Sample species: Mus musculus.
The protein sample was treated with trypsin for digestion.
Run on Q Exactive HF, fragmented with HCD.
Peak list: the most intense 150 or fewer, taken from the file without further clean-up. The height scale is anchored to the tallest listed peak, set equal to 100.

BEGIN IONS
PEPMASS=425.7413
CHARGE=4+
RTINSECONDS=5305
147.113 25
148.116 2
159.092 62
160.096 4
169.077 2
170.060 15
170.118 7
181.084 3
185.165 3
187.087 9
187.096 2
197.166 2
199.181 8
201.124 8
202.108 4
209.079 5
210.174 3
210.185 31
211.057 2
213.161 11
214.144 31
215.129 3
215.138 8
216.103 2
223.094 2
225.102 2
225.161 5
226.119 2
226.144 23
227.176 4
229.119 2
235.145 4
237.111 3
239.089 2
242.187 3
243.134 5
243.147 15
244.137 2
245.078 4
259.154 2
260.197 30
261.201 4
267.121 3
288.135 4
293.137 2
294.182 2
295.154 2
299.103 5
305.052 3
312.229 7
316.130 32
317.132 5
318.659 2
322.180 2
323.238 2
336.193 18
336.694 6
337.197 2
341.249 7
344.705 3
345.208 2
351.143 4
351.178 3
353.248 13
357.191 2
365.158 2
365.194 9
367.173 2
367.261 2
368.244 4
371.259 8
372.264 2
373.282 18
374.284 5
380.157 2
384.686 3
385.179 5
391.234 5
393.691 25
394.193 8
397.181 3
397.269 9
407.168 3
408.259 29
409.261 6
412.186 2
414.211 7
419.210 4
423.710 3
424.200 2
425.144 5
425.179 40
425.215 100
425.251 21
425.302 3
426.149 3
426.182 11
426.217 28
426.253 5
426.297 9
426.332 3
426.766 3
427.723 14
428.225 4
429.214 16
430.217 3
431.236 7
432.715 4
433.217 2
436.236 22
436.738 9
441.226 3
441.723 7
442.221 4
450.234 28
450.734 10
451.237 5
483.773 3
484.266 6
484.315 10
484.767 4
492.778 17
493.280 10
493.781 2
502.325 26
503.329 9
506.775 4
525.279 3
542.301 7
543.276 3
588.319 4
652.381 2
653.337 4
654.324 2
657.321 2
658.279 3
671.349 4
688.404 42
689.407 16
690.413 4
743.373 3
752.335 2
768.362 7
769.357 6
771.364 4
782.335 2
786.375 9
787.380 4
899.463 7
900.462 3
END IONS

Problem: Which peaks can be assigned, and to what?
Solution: immonium W = 159.092 | y5 = 688.404 | int. WE = 316.130 | y2 = 260.197 | b8++ = 450.234 | y4 = 502.325 | y1 = 147.113 | b7++ = 393.691 | y5-NH3++ = 336.193 | y3 = 373.282 | int. IWE = 429.214 | y5 isotope = 689.407 | b2 = 243.147 | y4-H2O = 484.315 | b8++ isotope = 450.734 | b7 = 786.375 | y4 isotope = 503.329 | int. DL-CO = 201.124 | b7++ isotope = 394.193 | int. EI-CO = 215.138 | int. LI-CO = 199.181 | b8 = 899.463 | b8-NH3++ = 441.723 | b4 = 414.211 | b7-H2O = 768.362 | b5 = 542.301 | y11++++ = 336.694 | int. EI = 243.134 | b7-NH3++ = 385.179 | b8++ 2nd isotope = 451.237 | int. WE isotope = 317.132 | y3 isotope = 374.284 | int. WE-CO = 288.135 | b6-H2O = 653.337 | y2 isotope = 261.201 | b8-NH3++ isotope = 442.221 | b6 = 671.349 | b7 isotope = 787.380 | int. ED = 245.078 | b9++ = 506.775 | y5 2nd isotope = 690.413 | immonium W isotope = 160.096 | int. LI = 227.176 | y2-H2O = 242.187 | b7-H2O++ = 384.686 | b4-NH3 = 397.181 | b8 isotope = 900.462 | b8-H2O++ = 441.226 | int. IWE isotope = 430.217 | y5++ = 344.705 | b5-NH3 = 525.279 | y1 isotope = 148.116 | b2-NH3 = 226.119 | b3 = 357.191 | int. DL = 229.119 | int. EI isotope = 244.137 | y5++ isotope = 345.208 | b6-NH3 = 654.324

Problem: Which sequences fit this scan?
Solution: KNNGKEDLIWEILK (firm)